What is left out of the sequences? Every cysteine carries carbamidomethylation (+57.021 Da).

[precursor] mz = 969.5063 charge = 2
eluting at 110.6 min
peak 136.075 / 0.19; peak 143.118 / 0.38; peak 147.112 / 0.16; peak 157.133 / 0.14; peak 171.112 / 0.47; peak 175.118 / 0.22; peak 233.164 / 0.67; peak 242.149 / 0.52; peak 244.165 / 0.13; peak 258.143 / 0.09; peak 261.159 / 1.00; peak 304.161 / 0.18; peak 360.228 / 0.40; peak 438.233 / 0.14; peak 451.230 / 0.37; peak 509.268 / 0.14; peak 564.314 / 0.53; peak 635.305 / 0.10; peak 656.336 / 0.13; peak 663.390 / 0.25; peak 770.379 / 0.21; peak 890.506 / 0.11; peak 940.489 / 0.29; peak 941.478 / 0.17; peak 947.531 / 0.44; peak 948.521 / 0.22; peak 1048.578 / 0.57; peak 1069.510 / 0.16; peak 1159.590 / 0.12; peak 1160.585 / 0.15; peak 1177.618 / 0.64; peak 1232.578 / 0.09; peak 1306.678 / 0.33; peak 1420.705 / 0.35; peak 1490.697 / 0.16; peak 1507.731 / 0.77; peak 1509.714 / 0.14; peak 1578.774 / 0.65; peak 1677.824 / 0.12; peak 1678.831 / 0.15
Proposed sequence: FLVASNEETGNLVLFER, 99%
Formula: C87H136N22O28; Intensity explained: 70%; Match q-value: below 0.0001; Taxon: Bacillus atrophaeus; Stretches of unproven order: F1-L2, N6-E7, N11-V13
Peak labels:
- 143.118: int(VA-CO)
- 171.112: int(VA)
- 175.118: y1+
- 233.164: a2+
- 258.143: int(VAS)
- 261.159: b2+
- 304.161: y2+
- 360.228: b3+
- 451.230: y3+
- 564.314: y4+
- 890.506: y7+
- 947.531: y8+
- 1048.578: y9+
- 1160.585: y10-NH3+
- 1177.618: y10+
- 1420.705: y12+
- 1490.697: y13-NH3+
- 1507.731: y13+
- 1578.774: y14+
- 1677.824: y15+
- 1678.831: y15+ isotope

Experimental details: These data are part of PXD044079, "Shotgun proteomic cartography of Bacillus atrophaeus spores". Organism(s): Bacillus atrophaeus ATCC 9372. Spore proteins briefly migrated on SDS-PAGE, excised as a single band, trypsin digested, and analysed by LC-MS/MS on a Q Exactive HF. The sample: strain: ATCC 9372; material: spores; extract: SDS-PAGE single band, trypsin digest. The proteins had been digested by trypsin. Data acquired on Q Exactive HF.